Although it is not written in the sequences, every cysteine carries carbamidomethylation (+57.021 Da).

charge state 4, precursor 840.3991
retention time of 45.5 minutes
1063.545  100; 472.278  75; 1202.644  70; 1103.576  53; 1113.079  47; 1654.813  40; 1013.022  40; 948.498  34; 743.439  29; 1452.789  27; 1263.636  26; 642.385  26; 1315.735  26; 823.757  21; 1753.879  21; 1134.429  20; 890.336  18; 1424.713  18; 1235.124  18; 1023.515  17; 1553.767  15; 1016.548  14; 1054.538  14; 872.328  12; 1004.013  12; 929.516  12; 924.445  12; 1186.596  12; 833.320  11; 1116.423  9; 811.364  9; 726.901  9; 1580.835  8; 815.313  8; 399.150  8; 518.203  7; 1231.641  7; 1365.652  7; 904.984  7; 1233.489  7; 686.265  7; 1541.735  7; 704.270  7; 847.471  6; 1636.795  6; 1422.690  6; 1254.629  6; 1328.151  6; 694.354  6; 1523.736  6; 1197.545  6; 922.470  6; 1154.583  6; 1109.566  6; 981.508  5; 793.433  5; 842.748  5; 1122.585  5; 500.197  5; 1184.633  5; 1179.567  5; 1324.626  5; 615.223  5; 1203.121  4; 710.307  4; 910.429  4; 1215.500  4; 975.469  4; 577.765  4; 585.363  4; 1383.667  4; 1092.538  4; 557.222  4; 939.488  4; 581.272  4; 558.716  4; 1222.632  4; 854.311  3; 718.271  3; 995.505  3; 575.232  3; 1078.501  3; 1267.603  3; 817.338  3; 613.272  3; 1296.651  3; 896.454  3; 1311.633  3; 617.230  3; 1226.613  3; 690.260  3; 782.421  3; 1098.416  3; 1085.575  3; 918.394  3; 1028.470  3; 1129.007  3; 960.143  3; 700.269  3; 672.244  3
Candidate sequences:
* AESETGEEGPM(+15.99)VTESDIQHIVSSWTGIPVEK	secure
PTMs: oxidation on M11
Elemental formula: C143H224N36O55S
Mass error: +3.4 ppm
Matched intensity: 72%
Source protein: Chaperone protein ClpC1, chloroplastic (CLPC1, Q9FI56)
Residues the ladder does not order: A1-G6, P28-K31
Peaks accounted for: 399.150 b4-H2O | 472.278 y4 | 500.197 b5-H2O | 557.222 b6-H2O | 575.232 b6 | 585.363 y5 | 642.385 y6 | 686.265 b7-H2O | 704.270 b7 | 726.901 y13++ | 743.439 y7 | 782.421 y14-NH3++ | 815.313 b8-H2O | 823.757 y22+++ | 833.320 b8 | 847.471 y15++ | 872.328 b9-H2O | 890.336 b9 | 904.984 y16++ | 929.516 y8 | 939.488 y17-H2O++ | 948.498 y17++ | 1004.013 y18-H2O++ | 1013.022 y18++ | 1016.548 y9 | 1054.538 y19-H2O++ | 1063.545 y19++ | 1085.575 y10-H2O | 1103.576 y10 | 1113.079 y20++ | 1116.423 b11-H2O | 1134.429 b11 | 1184.633 y11-H2O | 1186.596 y21++ | 1202.644 y11 | 1203.121 y22-CH4SO++ | 1226.613 y22-NH3++ | 1231.641 y23-CH4SO++ | 1233.489 b12 | 1235.124 y22++ | 1254.629 y23-H2O++ | 1263.636 y23++ | 1315.735 y12 | 1328.151 y24++ | 1383.667 y25-H2O++ | 1452.789 y13 | 1580.835 y14

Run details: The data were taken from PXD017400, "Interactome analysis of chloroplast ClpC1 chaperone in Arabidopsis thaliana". Derived from Arabidopsis thaliana. Conditions of this sample: material: rosette leaf, StrepTactin affinity eluate. Peptides were generated by digestion with trypsin. Acquisition was done on Q Exactive.